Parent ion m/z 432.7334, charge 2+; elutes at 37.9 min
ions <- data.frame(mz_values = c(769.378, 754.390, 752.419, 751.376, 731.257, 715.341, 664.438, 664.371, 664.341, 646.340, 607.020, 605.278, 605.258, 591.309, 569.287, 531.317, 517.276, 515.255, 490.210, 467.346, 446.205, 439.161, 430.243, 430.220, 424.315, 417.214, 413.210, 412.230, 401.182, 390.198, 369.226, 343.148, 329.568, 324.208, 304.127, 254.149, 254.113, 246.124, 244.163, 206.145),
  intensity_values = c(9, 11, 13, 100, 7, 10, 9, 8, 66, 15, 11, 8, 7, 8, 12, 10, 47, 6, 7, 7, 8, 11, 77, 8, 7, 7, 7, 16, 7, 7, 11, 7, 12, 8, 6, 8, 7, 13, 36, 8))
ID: LSFSWPK (confident)
Mods: none | Precursor mass error: -2.2 ppm | Explained intensity: 58% | Cleavages seen: 5 of 6 | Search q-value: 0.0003 | Observed mass: 863.452 Da
Assignments:
ion	m/z
y2	244.163
y3-H2O	412.230
y3-NH3	413.210
b4-H2O	417.214
y3	430.243
y4	517.276
y5-H2O	646.340
y5	664.341
y6	751.376

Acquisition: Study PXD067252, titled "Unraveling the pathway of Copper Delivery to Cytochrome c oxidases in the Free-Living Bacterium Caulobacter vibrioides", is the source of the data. Source species: Caulobacter vibrioides NA1000. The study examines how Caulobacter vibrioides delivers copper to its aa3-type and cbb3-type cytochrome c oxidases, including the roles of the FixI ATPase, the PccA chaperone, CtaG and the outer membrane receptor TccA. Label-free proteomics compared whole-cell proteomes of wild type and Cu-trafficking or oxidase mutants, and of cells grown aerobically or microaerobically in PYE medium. The sample: strain: NA1000; material: whole cells. Digestion protease: trypsin. These spectra were measured on timsTOF Pro.